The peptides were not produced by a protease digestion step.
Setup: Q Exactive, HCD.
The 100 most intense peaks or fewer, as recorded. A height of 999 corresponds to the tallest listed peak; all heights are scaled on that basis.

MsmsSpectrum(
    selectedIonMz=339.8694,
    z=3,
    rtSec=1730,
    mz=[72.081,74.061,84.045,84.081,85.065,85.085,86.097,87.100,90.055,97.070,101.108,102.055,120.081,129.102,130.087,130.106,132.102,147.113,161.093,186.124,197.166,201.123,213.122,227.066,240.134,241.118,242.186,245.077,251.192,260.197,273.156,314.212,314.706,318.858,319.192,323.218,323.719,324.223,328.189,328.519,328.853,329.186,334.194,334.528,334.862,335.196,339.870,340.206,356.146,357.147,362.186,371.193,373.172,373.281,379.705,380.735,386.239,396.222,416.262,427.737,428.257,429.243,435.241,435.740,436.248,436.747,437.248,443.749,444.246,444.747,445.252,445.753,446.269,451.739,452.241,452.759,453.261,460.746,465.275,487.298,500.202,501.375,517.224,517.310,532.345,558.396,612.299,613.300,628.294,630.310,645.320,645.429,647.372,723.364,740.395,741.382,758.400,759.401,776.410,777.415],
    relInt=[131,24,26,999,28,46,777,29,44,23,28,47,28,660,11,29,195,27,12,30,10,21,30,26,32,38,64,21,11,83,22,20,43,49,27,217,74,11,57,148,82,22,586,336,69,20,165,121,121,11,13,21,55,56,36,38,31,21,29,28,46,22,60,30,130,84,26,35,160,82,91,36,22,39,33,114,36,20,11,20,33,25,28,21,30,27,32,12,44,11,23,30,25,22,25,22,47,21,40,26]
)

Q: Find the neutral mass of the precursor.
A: 1016.586 Da, from (m/z − 1.00728) × 3.

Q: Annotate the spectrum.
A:
84.045 → imm. E-H2O
84.081 → imm. K-NH3
85.085 → imm. K-NH3 iso1
86.097 → imm. L/I
87.100 → imm. L/I iso1
101.108 → a1
102.055 → imm. E
132.102 → y1
186.124 → internal GK
227.066 → internal ED-H2O
240.134 → b2-H2O
241.118 → b2-NH3
242.186 → y2-H2O
245.077 → internal ED
251.192 → y4²⁺
260.197 → y2
273.156 → internal SGK
314.212 → y6-H2O²⁺
314.706 → y6-NH3²⁺
323.218 → y6²⁺
323.719 → y6²⁺ iso1
324.223 → y6²⁺ iso2
334.194 → prec-NH3³⁺
334.528 → prec-NH3³⁺ iso1
334.862 → prec-NH3³⁺ iso2
335.196 → prec-NH3³⁺ iso3
339.870 → prec³⁺
340.206 → prec³⁺ iso1
356.146 → b3-NH3
357.147 → b3-NH3 iso1
371.193 → b7-NH3²⁺
373.172 → b3
373.281 → y3
379.705 → b7²⁺
380.735 → y7²⁺
386.239 → internal SGKI
435.241 → b8-NH3²⁺
435.740 → b8-NH3²⁺ iso1
436.248 → y8-H2O²⁺
436.747 → y8-H2O²⁺ iso1
437.248 → y8-H2O²⁺ iso2
443.749 → b8²⁺
500.202 → b5-NH3
501.375 → y4
517.224 → b5
558.396 → y5
628.294 → b6-NH3
645.320 → b6
645.429 → y6
740.395 → b7-H2O
741.382 → b7-NH3
758.400 → b7
759.401 → b7 iso1

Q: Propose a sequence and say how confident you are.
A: KEDSGKIKL
Probability: 0.99
Alternative assignments: none

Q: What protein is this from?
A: Zinc finger protein AEBP2 (AEBP2, Q6ZN18), residues 439 to 447.

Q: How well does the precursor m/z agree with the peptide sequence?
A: Calculation gives m/z 339.8695, hence an error of -0.2 ppm.

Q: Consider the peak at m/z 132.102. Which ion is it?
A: What appears at m/z 132.102 is y1, namely the last residue (L), charge 1+.

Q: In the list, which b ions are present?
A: b3, b5, b6, b7 and b8.